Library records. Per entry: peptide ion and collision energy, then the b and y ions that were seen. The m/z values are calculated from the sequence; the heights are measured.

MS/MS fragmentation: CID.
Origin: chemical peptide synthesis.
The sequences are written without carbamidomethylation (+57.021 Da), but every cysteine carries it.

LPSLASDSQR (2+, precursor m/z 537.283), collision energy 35
175.119 : 1 (y1)
211.144 : 8 (b2)
296.638 : 1 (y5++)
298.176 : 11 (b3)
303.178 : 1 (y2)
332.156 : 1 (y6++)
388.698 : 1 (y7++)
390.210 : 16 (y3)
411.260 : 9 (b4)
432.215 : 4 (y8++)
480.741 : 100 (y9++)
482.297 : 13 (b5)
505.237 : 9 (y4)
569.329 : 1 (b6)
592.269 : 39 (y5)
663.306 : 54 (y6)
684.356 : 11 (b7)
771.388 : 1 (b8)
776.390 : 13 (y7)
863.422 : 42 (y8)
899.447 : 1 (b9)
960.474 : 4 (y9)

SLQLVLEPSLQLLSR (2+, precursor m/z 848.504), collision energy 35
262.151 : 1 (y2)
329.182 : 3 (b3)
375.235 : 1 (y3)
442.266 : 6 (b4)
488.319 : 2 (y4)
541.334 : 17 (b5)
578.340 : 1 (y10++)
616.378 : 3 (y5)
654.419 : 17 (b6)
684.417 : 1 (y12++)
729.462 : 1 (y6)
748.446 : 7 (y13++)
783.461 : 46 (b7)
804.988 : 1 (y14++)
816.494 : 2 (y7)
880.514 : 1 (b8)
913.547 : 100 (y8)
967.546 : 1 (b9)
1042.589 : 44 (y9)
1080.630 : 1 (b10)
1155.673 : 49 (y10)
1208.688 : 2 (b11)
1254.742 : 8 (y11)
1321.773 : 2 (b12)
1367.826 : 3 (y12)
1434.857 : 5 (b13)
1495.884 : 1 (y13)
1521.889 : 1 (b14)

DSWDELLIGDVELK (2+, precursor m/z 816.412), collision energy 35
260.197 : 2 (y2)
387.224 : 1 (y7++)
389.146 : 8 (b3)
389.239 : 8 (y3)
488.308 : 5 (y4)
500.308 : 1 (y9++)
504.173 : 2 (b4)
603.335 : 21 (y5)
622.343 : 1 (y11++)
633.215 : 4 (b5)
660.356 : 100 (y6)
715.382 : 7 (y12++)
746.299 : 15 (b6)
773.440 : 42 (y7)
859.383 : 31 (b7)
886.524 : 24 (y8)
972.467 : 56 (b8)
999.608 : 10 (y9)
1029.489 : 13 (b9)
1128.651 : 5 (y10)
1144.516 : 3 (b10)
1243.584 : 14 (b11)
1243.678 : 14 (y11)
1372.627 : 6 (b12)
1429.757 : 1 (y12)
1485.711 : 8 (b13)

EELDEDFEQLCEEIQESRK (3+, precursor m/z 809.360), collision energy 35
259.092 : 1 (b2)
260.148 : 1 (y4++)
324.177 : 1 (y5++)
372.177 : 1 (b3)
380.719 : 1 (y6++)
390.246 : 1 (y3)
445.241 : 1 (y7++)
487.203 : 1 (b4)
509.762 : 2 (y8++)
519.289 : 2 (y4)
589.777 : 13 (y9++)
616.246 : 1 (b5)
646.319 : 9 (y10++)
647.347 : 5 (y5)
710.348 : 22 (y11++)
731.273 : 1 (b6)
760.431 : 1 (y6)
774.870 : 34 (y12++)
848.404 : 45 (y13++)
878.341 : 1 (b7)
889.474 : 1 (y7)
905.917 : 100 (y14++)
970.439 : 64 (y15++)
1007.384 : 1 (b8)
1027.952 : 75 (y16++)
1084.494 : 32 (y17++)
1135.443 : 1 (b9)
1140.484 : 1 (b18++)
1149.016 : 1 (y18++)
1178.547 : 1 (y9)
1248.527 : 1 (b10)
1291.631 : 1 (y10)
1408.557 : 1 (b11)

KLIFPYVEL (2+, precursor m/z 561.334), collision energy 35
242.186 : 7 (b2)
251.673 : 1 (b4++)
261.145 : 24 (y2)
300.199 : 2 (b5++)
355.270 : 31 (b3)
360.213 : 10 (y3)
431.265 : 15 (b7++)
495.787 : 100 (b8++)
502.339 : 50 (b4)
599.392 : 2 (b5)
620.329 : 50 (y5)
762.455 : 9 (b6)
767.397 : 27 (y6)
861.523 : 65 (b7)
880.482 : 1 (y7)
990.566 : 44 (b8)

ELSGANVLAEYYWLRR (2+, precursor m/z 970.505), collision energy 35
330.166 : 8 (b3)
331.220 : 5 (y2)
387.187 : 1 (b4)
444.304 : 5 (y3)
458.225 : 3 (b5)
572.267 : 6 (b6)
578.799 : 8 (y8++)
630.383 : 9 (y4)
635.341 : 22 (y9++)
671.336 : 13 (b7)
741.896 : 17 (y11++)
777.415 : 43 (y12++)
784.420 : 7 (b8)
793.447 : 15 (y5)
805.926 : 52 (y13++)
855.457 : 7 (b9)
883.449 : 3 (b15++)
956.510 : 100 (y6)
984.500 : 7 (b10)
1085.553 : 15 (y7)
1147.563 : 5 (b11)
1156.590 : 25 (y8)
1269.674 : 23 (y9)
1310.626 : 5 (b12)
1368.742 : 8 (y10)
1482.785 : 5 (y11)
1496.706 : 2 (b13)
1553.822 : 1 (y12)
1609.790 : 2 (b14)
1610.844 : 3 (y13)
1697.876 : 2 (y14)
1765.891 : 70 (b15)
1810.960 : 1 (y15)

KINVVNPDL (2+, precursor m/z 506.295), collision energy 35
228.152 : 1 (b4++)
242.186 : 1 (b2)
247.129 : 1 (y2)
334.708 : 1 (b6++)
344.182 : 85 (y3)
356.229 : 3 (b3)
383.235 : 1 (b7++)
440.748 : 33 (b8++)
455.298 : 23 (b4)
458.225 : 65 (y4)
554.366 : 75 (b5)
557.293 : 16 (y5)
656.361 : 4 (y6)
668.409 : 100 (b6)
765.462 : 1 (b7)
770.404 : 5 (y7)
880.489 : 35 (b8)
883.488 : 1 (y8)

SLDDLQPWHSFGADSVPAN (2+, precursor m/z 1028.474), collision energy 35
301.151 : 15 (y3)
316.150 : 1 (b3)
400.219 : 1 (y4)
431.177 : 1 (b4)
487.251 : 1 (y5)
544.261 : 2 (b5)
551.252 : 1 (y11++)
590.275 : 1 (b10++)
602.278 : 1 (y6)
644.291 : 1 (y12++)
672.320 : 6 (b6)
673.315 : 2 (y7)
692.818 : 1 (y13++)
727.839 : 1 (b13++)
730.337 : 2 (y8)
756.847 : 1 (y14++)
769.373 : 1 (b7)
785.352 : 1 (b14++)
813.389 : 2 (y15++)
828.868 : 3 (b15++)
870.902 : 2 (y16++)
877.405 : 1 (y9)
878.402 : 18 (b16++)
926.929 : 3 (b17++)
928.416 : 1 (y17++)
955.452 : 2 (b8)
962.447 : 5 (b18++)
964.437 : 2 (y10)
1092.511 : 3 (b9)
1101.496 : 3 (y11)
1179.543 : 2 (b10)
1287.575 : 1 (y12)
1326.611 : 7 (b11)
1383.633 : 2 (b12)
1384.628 : 23 (y13)
1454.670 : 8 (b13)
1512.687 : 2 (y14)
1569.697 : 4 (b14)
1625.771 : 1 (y15)
1656.729 : 3 (b15)
1740.798 : 1 (y16)
1755.797 : 100 (b16)
1855.825 : 1 (y17)

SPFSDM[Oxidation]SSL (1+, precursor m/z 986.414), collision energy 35
306.166 : 1 (y3)
332.160 : 35 (b3)
419.193 : 36 (b4)
453.201 : 19 (y4)
534.219 : 73 (b5)
568.228 : 23 (y5)
655.260 : 70 (y6)
681.255 : 92 (b6)
768.287 : 92 (b7)
802.329 : 76 (y7)
855.319 : 100 (b8)
899.382 : 29 (y8)

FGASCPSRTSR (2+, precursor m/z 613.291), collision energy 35
175.119 : 23 (y1)
205.097 : 82 (b2)
262.151 : 34 (y2)
276.134 : 52 (b3)
352.196 : 58 (y6++)
363.166 : 100 (b4)
363.199 : 100 (y3)
432.195 : 36 (b8++)
432.211 : 36 (y7++)
475.727 : 44 (y8++)
511.246 : 51 (y9++)
519.300 : 30 (y4)
523.197 : 55 (b5)
526.235 : 30 (b10++)
539.757 : 48 (y10++)
620.250 : 1 (b6)
703.385 : 83 (y6)
707.282 : 11 (b7)
863.383 : 56 (b8)
863.415 : 56 (y7)
950.447 : 23 (y8)
964.431 : 29 (b9)
1021.484 : 13 (y9)
1051.463 : 95 (b10)
1078.506 : 8 (y10)

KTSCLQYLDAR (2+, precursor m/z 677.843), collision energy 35
230.150 : 3 (b2)
246.156 : 62 (y2)
317.182 : 1 (b3)
319.169 : 1 (y5++)
361.183 : 9 (y3)
383.198 : 1 (y6++)
439.740 : 1 (y7++)
441.213 : 1 (b7++)
474.267 : 10 (y4)
477.213 : 1 (b4)
555.268 : 2 (b9++)
563.271 : 4 (y9++)
590.297 : 7 (b5)
613.795 : 8 (y10++)
637.330 : 27 (y5)
718.355 : 8 (b6)
765.389 : 20 (y6)
878.473 : 17 (y7)
881.419 : 6 (b7)
994.503 : 9 (b8)
1038.504 : 12 (y8)
1109.530 : 100 (b9)
1125.536 : 37 (y9)
1180.567 : 6 (b10)
1226.583 : 43 (y10)